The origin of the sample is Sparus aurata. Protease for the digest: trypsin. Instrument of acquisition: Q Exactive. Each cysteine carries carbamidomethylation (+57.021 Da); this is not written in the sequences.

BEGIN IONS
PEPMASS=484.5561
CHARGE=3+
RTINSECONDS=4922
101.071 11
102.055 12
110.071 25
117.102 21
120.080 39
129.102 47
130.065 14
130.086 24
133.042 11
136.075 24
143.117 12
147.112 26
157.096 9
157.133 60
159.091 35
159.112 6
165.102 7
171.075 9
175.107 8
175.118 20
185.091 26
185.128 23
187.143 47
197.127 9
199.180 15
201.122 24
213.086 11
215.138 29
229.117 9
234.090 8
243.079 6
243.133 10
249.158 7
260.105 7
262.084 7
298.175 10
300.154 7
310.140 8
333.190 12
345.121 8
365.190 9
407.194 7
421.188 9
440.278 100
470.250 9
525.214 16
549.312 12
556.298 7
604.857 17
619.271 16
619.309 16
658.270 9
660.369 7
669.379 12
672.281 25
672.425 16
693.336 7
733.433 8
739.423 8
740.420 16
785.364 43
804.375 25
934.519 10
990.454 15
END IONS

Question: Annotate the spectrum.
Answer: 147.112 -> y1 +K, 333.190 -> y2 +W, 470.250 -> y3 +H, 804.375 -> y6 +GNY, 990.454 -> y7 +W, 260.105 -> b2 +VC, 129.102 -> y1-18, 130.086 -> y1-17, 110.071 -> H immonium, 133.042 -> C(cam) immonium, 136.075 -> Y immonium, 159.091 -> W immonium

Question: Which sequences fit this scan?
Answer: VCTTWGNYHWK (99%)

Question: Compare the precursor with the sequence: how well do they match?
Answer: Calculated m/z: 484.5557; error: +0.9 ppm.

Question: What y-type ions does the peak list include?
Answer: y1, y2, y3, y6 and y7.

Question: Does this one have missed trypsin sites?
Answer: No, none.

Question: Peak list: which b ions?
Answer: b2.